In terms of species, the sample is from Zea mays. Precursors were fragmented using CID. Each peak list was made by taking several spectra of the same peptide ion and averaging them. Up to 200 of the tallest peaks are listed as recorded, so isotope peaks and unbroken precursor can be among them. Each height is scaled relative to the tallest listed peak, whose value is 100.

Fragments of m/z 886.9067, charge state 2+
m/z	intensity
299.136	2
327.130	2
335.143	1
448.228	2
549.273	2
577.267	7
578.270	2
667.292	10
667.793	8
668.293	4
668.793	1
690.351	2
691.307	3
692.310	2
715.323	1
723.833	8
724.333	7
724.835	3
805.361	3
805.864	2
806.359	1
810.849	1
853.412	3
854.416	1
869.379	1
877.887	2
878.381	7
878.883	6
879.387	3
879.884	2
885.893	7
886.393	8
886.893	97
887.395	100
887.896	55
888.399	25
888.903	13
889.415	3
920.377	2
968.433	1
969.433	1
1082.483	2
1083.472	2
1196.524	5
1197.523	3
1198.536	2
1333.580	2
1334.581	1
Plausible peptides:
1. YYLHNNDYLEIC(+57.02)R (confidence 99%)
Chemical formula: C79H113N21O24S | Theoretical neutral mass: 1771.7988 Da | Explained intensity: 92% | Cleavages seen: 10 of 12 | Order not fixed by the main ion series: C12-R13
Fragment ions: 335.143 is y2 | 448.228 is y3 | 690.351 is y5 | 853.412 is y6 | 968.433 is y7 | 1082.483 is y8 | 1333.580 is y10 | 667.292 is y10^2 | 723.833 is y11^2 | 327.130 is b2 | 577.267 is b4 | 691.307 is b5 | 805.361 is b6 | 920.377 is b7 | 1196.524 is b9 | 715.323 is y11-NH3^2 | 299.136 is a2 | 549.273 is a4 | 877.887 is precursor-H2O^2 | 878.381 is precursor-NH3^2 | 886.893 is precursor^2 | 578.270 is b4 M+1 | 667.793 is y10^2 M+1 | 668.293 is y10^2 M+2 | 668.793 is y10^2 M+3 | 692.310 is b5 M+1 | 724.333 is y11^2 M+1 | 724.835 is y11^2 M+2 | 806.359 is b6 M+1 | 854.416 is y6 M+1 | 878.883 is precursor-NH3^2 M+1 | 879.387 is precursor-NH3^2 M+2 | 879.884 is precursor-NH3^2 M+3 | 887.395 is precursor^2 M+1 | 887.896 is precursor^2 M+2 | 888.399 is precursor^2 M+3 | 969.433 is y7 M+1 | 1083.472 is y8 M+1 | 1197.523 is b9 M+1 | 1198.536 is b9 M+2 | 1334.581 is y10 M+1